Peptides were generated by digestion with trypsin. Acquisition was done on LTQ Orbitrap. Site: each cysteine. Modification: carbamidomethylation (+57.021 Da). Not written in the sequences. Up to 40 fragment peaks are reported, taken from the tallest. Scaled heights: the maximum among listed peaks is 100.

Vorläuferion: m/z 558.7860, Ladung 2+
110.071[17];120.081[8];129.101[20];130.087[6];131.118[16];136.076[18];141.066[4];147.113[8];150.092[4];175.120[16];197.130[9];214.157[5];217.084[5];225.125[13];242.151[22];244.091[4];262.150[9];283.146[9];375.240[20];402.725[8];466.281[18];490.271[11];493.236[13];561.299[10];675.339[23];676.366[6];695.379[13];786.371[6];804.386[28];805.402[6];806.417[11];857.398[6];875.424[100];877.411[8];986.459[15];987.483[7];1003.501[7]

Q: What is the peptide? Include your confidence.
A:
  LQAENADISR	99%

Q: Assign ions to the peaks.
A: y1 (175.120) | a2 (214.157) | b2-17 (225.125) | b2 (242.151) | y2 (262.150) | y3 (375.240) | y4 (490.271) | y9-18(2+) (493.236) | y5 (561.299) | y6 (675.339) | y7-18 (786.371) | y7 (804.386) | y8-18 (857.398) | y8 (875.424) | y9-17 (986.459)

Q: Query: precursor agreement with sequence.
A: Using the theoretical m/z of 558.7858, one obtains an error of +0.3 ppm.